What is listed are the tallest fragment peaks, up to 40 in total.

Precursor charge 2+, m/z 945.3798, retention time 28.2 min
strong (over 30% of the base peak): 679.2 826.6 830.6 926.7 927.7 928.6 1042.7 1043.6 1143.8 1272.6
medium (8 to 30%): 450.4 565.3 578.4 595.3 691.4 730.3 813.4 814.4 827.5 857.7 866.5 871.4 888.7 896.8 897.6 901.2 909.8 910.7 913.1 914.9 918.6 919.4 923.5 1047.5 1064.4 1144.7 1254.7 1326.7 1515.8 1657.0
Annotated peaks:
450.4,y(4)
679.2,y(6)
826.6,y(7)
1042.7,y(9)
1143.8,y(10)
1272.6,y(11)
1515.8,y(13)
866.5,y(15)²⁺
1064.4,b(10)
1326.7,b(12)
923.5,y(8)-H2O
1254.7,y(11)-H2O
857.7,y(15)-H2O²⁺
901.2,y(16)-H2O²⁺
730.3,b(7)-NH3
830.6,b(8)-H2O
1047.5,b(10)-NH3
1043.6,y(9) isotope
1144.7,y(10) isotope
Candidates, best first:
1) ASSENEETTDFDNTDSK (99%)
Modifications: none
Calculated monoisotopic mass: 1888.7446 Da
Precursor error: +0.2 ppm
Share of listed intensity explained: 51%
Bonds covered: 9 of 16
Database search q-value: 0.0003
Organism: Butyrivibrio fibrisolvens
Residues whose order the peaks leave open: A1-S2, S3-E4, N5-E6, T9-D10, T14-K17

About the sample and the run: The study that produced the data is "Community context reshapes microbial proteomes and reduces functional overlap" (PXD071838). Digested with trypsin. These are CID spectra. Expect fragment mass errors of up to 0.5 m/z.